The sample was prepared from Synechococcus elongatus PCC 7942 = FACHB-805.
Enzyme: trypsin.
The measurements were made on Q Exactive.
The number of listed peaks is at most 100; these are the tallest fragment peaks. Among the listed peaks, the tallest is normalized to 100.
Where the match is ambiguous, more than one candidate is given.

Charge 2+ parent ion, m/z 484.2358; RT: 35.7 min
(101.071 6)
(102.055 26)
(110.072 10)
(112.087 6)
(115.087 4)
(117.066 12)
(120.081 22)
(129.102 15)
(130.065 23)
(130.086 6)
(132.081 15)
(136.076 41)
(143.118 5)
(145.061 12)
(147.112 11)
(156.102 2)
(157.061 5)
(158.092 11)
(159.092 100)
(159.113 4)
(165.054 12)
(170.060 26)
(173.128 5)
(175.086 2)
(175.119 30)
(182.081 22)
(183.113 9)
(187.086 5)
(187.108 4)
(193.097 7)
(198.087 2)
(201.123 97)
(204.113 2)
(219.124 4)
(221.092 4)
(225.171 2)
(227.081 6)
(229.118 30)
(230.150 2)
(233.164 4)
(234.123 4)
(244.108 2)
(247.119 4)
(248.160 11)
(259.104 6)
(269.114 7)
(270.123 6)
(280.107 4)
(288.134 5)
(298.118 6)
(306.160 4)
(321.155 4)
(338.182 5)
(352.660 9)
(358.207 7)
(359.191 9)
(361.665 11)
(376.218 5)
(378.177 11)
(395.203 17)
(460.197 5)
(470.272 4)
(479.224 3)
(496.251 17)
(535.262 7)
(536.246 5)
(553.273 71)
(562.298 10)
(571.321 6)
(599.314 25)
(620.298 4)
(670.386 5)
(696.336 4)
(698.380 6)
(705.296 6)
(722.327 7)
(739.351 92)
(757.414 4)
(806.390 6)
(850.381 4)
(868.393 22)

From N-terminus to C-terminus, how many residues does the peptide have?
Residue count: 8.

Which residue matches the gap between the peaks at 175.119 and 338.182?
Spacing 163.063 -> tyrosine (Y), residue mass 163.063.

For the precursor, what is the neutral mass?
966.457 Da = 2 × (m/z − 1.00728).

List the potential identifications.
VEWGTGYR
ID confidence: 0.99

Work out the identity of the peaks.
  102.06 immonium E
  112.09 immonium R-NH3
  136.08 immonium Y
  158.09 y1-NH3
  159.09 immonium W
  175.12 y1
  193.10 int GY-CO
  201.12 a2
  221.09 int GY
  229.12 b2
  244.11 int WG
  321.16 y2-NH3
  338.18 y2
  361.67 y6-NH3++
  378.18 y3-NH3
  395.20 y3
  479.22 y4-NH3
  496.25 y4
  535.26 y5-H2O
  536.25 y5-NH3
  553.27 y5
  722.33 y6-NH3
  739.35 y6
  850.38 y7-H2O
  868.39 y7

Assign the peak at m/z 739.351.
m/z 739.351 is due to y6, that is, the last 6 residues (WGTGYR), charge 1+.

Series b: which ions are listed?
b2.